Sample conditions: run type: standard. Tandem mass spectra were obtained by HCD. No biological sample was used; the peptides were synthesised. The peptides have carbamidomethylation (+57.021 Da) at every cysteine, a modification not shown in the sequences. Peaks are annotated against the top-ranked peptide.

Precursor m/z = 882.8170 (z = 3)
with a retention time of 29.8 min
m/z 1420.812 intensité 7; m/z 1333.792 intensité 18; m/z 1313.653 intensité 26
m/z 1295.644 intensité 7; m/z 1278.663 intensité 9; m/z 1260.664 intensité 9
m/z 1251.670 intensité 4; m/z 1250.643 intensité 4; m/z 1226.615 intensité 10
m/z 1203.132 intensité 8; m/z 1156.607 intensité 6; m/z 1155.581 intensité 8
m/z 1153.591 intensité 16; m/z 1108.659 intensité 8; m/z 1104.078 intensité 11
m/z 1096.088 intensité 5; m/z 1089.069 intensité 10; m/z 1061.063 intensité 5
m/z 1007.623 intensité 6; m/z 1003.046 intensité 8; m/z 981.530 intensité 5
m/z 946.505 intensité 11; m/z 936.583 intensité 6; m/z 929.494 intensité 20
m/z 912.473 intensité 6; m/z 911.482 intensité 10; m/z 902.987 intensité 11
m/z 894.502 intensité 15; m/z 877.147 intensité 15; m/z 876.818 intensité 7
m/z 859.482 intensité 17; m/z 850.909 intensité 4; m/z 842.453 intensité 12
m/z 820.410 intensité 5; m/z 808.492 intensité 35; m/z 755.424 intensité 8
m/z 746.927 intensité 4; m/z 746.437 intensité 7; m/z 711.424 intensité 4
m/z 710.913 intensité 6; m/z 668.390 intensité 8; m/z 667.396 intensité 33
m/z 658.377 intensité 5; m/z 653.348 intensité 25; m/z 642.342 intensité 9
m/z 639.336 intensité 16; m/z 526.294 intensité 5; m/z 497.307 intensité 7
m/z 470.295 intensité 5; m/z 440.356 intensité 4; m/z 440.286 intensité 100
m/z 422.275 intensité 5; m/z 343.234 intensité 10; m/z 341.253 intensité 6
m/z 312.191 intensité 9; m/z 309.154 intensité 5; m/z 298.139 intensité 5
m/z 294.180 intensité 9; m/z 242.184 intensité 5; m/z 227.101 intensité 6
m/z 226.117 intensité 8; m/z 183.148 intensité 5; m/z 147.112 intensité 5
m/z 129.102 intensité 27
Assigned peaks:
440.286,y4
808.492,y8
667.396,y13²⁺
129.102,y1-H2O
1313.653,b13
929.494,b9
1333.792,y13
859.482,y17²⁺
1153.591,y23²⁺
877.147,p-NH3³⁺
842.453,b8
902.987,y18²⁺
1104.078,b22²⁺
946.505,y19²⁺
911.482,b9-H2O
343.234,y3
1089.069,y22²⁺
1226.615,b12
294.180,internal VPP
642.342,b6
226.117,internal PQ
1203.132,y24²⁺
1108.659,y11
755.424,b7
1155.581,b11
1003.046,y20²⁺
746.437,y15²⁺
876.818,p-H2O³⁺
1420.812,y14
1295.644,b13-H2O
341.253,b3
1007.623,y10
227.101,internal PE
912.473,b9-NH3
936.583,y9
710.913,y14²⁺
470.295,b4
242.184,b2
298.139,internal PEA
422.275,y4-H2O
526.294,internal PQTAK
658.377,y13-H2O²⁺
147.112,y1
820.410,b16²⁺
1250.643,b25²⁺
Peptide matches:
1. KLVEGDLSSPEASPQTAKPTAVPPVK [0.99]
PTMs: none
Molecular formula: C117H196N30O39
Precursor mass error: +0.6 ppm
Matched intensity: 79%